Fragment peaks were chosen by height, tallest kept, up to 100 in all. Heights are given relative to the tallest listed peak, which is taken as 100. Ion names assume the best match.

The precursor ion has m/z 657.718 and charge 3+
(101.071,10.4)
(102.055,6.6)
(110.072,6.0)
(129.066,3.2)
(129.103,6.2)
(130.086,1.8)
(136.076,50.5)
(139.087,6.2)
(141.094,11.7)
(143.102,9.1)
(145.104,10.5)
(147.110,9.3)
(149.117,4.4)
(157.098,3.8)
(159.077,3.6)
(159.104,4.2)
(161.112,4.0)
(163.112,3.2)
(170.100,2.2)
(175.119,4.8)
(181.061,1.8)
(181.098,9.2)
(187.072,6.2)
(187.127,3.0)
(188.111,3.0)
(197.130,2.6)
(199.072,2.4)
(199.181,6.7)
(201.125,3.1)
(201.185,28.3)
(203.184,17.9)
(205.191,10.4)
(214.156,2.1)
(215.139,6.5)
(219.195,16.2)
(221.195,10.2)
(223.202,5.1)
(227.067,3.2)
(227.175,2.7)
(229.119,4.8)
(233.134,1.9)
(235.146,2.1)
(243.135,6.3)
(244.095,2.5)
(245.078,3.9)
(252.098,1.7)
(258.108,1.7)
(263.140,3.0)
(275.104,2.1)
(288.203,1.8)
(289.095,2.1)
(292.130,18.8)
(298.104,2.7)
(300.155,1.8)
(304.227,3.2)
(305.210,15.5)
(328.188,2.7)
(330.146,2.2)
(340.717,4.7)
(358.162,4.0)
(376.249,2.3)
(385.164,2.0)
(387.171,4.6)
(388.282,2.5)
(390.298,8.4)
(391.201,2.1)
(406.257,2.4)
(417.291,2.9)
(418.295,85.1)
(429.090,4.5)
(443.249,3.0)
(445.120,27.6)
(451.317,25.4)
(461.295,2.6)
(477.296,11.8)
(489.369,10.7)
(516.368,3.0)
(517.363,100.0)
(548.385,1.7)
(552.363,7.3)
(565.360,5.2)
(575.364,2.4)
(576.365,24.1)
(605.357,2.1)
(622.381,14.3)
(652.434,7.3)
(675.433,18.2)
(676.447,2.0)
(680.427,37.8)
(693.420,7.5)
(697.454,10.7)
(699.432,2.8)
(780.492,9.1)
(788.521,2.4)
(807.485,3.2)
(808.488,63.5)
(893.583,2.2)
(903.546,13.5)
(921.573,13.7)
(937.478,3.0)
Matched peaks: 451.317 -> y1+ | 565.360 -> y2+ | 622.381 -> y3+ | 693.420 -> y4+ | 937.478 -> y6+ | 418.295 -> b1+ | 517.363 -> b2+ | 680.427 -> b3+ | 808.488 -> b4+ | 921.573 -> b5+ | 605.357 -> y3-NH3+ | 390.298 -> a1+ | 489.369 -> a2+ | 652.434 -> a3+ | 780.492 -> a4+ | 893.583 -> a5+ | 129.066 -> int(AG) | 159.077 -> int(DA-CO) | 187.072 -> int(DA) | 199.181 -> int(II-CO) | 215.139 -> int(IE-CO) | 227.067 -> int(ED-H2O) | 227.175 -> int(II) | 235.146 -> int(VY-CO) | 243.135 -> int(IE) | 244.095 -> int(DAG) | 245.078 -> int(ED) | 263.140 -> int(VY) | 292.130 -> int(YQ) | 358.162 -> int(IED) | 391.201 -> int(VYQ) | 101.071 -> Imm-Q | 102.055 -> Imm-E | 136.076 -> Imm-Y | 305.210 -> whole tag
Sequence: [iTRAQ8plex]-LVYQIIEDAGNK[iTRAQ8plex]
Confidence in the match: almost certain, 99%
Modifications: an iTRAQ 8-plex tag on the N-terminus and an iTRAQ 8-plex tag on K12; Calculated monoisotopic mass: 1970.1298 Da; Bonds covered: 10 of 11; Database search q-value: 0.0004

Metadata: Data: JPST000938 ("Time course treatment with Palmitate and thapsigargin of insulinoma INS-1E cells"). The sample was prepared from Rattus rattus. The sample: material: INS-1E insulinoma cells; strain: INS-1E. Protein cleavage by trypsin. Acquisition details: instrument LTQ Orbitrap Velos, fragmentation HCD.